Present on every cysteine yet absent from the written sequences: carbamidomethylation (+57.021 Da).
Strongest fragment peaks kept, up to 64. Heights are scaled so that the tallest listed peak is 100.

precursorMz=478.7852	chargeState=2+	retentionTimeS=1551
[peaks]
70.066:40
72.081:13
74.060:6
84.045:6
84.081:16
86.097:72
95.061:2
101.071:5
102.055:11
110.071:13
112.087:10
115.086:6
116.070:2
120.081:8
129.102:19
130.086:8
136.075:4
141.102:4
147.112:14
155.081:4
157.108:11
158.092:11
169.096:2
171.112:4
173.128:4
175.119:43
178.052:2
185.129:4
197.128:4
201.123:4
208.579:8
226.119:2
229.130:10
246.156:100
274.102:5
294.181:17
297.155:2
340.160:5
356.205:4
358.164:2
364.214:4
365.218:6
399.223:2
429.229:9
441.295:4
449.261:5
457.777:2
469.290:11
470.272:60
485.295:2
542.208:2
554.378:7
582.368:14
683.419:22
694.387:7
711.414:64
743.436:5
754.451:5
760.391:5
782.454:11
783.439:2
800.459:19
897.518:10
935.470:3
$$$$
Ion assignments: [(84.045, "Imm-E-H2O"), (86.097, "Imm-L/I"), (102.055, "Imm-E"), (112.087, "Imm-R-NH3"), (157.108, "y1-H2O"), (158.092, "y1-NH3"), (175.119, "y1"), (185.129, "AI internal"), (229.130, "y2-NH3"), (246.156, "y2"), (356.205, "b4"), (441.295, "a5"), (469.290, "b5"), (470.272, "precursor-NH3²⁺"), (554.378, "a6"), (582.368, "b6"), (683.419, "a7"), (694.387, "b7-NH3"), (711.414, "b7"), (743.436, "y7"), (754.451, "a8"), (782.454, "b8"), (783.439, "y8-NH3"), (800.459, "y8")]
Proposed sequence: RGAAIIEAR, high
Theoretical neutral mass: 955.5563 Da
Intensity explained: 65%
Backbone bonds with an ion: 7 of 8
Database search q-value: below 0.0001
Source protein: Malate dehydrogenase (mdh, A0A9R0NYX6)
Position in protein: 226-234
Protein's organism: Amycolatopsis mediterranei
Precursor neutral mass: 955.556 Da
Stretches of unproven order: none

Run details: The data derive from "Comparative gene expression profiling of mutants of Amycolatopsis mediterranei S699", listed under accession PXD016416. The specimen is from Amycolatopsis mediterranei S699. Conditions of this sample: material: cells. Enzyme: trypsin. Spectra from Q Exactive.